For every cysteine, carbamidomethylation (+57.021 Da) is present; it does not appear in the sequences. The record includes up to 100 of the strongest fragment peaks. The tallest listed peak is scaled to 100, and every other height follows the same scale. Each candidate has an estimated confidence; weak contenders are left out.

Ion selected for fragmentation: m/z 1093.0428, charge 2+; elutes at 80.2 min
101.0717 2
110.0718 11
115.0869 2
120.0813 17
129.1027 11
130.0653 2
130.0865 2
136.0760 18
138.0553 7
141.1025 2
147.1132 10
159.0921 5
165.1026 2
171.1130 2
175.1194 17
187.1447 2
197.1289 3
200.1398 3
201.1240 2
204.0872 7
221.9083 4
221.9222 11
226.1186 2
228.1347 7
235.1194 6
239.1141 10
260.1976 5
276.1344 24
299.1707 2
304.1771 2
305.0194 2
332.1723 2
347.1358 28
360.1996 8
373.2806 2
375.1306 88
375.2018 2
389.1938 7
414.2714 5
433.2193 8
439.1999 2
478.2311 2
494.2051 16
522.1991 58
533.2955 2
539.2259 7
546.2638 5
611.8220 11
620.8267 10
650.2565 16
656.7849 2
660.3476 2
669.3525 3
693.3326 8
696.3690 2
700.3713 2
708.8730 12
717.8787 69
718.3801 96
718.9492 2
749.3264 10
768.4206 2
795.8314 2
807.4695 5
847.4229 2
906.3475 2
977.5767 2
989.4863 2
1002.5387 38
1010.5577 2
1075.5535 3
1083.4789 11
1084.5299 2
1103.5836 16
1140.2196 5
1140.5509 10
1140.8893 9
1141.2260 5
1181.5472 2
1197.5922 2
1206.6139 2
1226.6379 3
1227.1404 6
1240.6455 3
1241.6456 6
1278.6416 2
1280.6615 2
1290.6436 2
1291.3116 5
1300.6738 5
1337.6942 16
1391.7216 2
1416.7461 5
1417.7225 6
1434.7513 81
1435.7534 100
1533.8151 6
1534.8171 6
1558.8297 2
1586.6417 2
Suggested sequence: [Acetyl]-NGYFQVPPHTPVIFGEAGGR (0.99)
Modifications: acetylation on the N-terminus; Elemental formula: C101H145N27O28; Error: -1.9 ppm; Share of listed intensity explained: 55%; Source protein: WD repeat-containing protein 48 (WDR48, Q8TAF3); Taxon: Homo sapiens; Measured neutral mass: 2184.071 Da; Stretches of unproven order: N1-Q5, P11-I13, G15-E16, A17-G19
Fragment ions:
101.0717 → imm. Q
110.0718 → imm. H
120.0813 → imm. F
136.0760 → imm. Y
175.1194 → y1
332.1723 → int. PPH
360.1996 → y4
375.2018 → int. FQV
433.2193 → int. PPHT
439.1999 → int. YFQ
546.2638 → y6
611.8220 → y12-18^2
620.8267 → y12^2
660.3476 → y13-18^2
669.3525 → y13^2
693.3326 → y7
708.8730 → y14-18^2
717.8787 → y14^2
718.3801 → y14^2 M+1
1002.5387 → y10
1084.5299 → precursor-17^2
1103.5836 → y11
1240.6455 → y12
1337.6942 → y13
1416.7461 → y14-18
1417.7225 → y14-17
1434.7513 → y14
1435.7534 → y14 M+1
1533.8151 → y15
1534.8171 → y15 M+1

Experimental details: Biological source: Homo sapiens. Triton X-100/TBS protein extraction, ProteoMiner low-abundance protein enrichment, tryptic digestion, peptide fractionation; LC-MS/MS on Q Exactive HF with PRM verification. Fragmentation technique: HCD.